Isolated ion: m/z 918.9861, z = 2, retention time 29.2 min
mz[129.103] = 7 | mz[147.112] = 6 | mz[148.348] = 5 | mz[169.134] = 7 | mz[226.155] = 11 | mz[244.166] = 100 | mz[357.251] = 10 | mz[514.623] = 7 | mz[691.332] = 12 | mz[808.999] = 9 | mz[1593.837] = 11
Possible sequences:
1. VPSEPKELEENEVIPK [90%]
Modifications: none; Chemical formula: C81H133N19O29; Error: +3.3 ppm; Share of listed intensity explained: 83%; Observed mass: 1835.958 Da; Residues the ladder does not order: V1-E12
Ion assignments:
129.10 → y1-H2O
147.11 → y1
169.13 → a2
226.16 → y2-H2O
244.17 → y2
357.25 → y3
691.33 → b12++

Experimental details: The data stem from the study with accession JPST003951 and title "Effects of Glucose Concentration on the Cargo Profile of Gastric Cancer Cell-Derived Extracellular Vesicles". This one is from Mus musculus. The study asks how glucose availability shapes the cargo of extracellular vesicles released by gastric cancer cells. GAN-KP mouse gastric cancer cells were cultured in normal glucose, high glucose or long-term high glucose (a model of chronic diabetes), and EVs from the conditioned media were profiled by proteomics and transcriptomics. The sample: strain: GAN-KP gastric cancer cells; material: extracellular vesicles from conditioned medium. Enzyme used for proteolysis: trypsin. The measurements were made on Q Exactive.